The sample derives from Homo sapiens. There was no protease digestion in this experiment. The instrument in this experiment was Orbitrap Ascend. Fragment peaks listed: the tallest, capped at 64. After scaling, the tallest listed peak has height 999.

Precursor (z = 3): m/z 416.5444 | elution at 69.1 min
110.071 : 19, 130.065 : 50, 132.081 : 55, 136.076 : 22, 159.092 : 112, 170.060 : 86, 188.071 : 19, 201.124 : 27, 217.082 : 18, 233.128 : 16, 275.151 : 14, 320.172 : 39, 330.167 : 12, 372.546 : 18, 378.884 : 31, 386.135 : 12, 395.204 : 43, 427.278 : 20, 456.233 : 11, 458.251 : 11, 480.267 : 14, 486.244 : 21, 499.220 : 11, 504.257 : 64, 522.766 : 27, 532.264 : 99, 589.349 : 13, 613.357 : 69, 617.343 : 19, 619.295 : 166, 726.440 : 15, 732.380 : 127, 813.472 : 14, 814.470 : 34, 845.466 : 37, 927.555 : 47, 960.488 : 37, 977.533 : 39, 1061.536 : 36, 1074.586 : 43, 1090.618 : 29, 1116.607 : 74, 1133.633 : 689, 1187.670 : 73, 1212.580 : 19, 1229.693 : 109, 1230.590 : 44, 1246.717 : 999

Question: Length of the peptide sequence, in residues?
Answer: Number of residues: 10.

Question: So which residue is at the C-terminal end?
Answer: Tyrosine, symbol Y.

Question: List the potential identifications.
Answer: WTDILSHGRY, high, 99%

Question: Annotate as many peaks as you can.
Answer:
- 110.071: Imm-H
- 136.076: Imm-Y
- 159.092: Imm-W
- 320.172: y2-H2O
- 330.167: int. TDI
- 395.204: y3
- 532.264: y4
- 619.295: y5
- 732.380: y6
- 845.466: y7
- 960.488: y8
- 1061.536: y9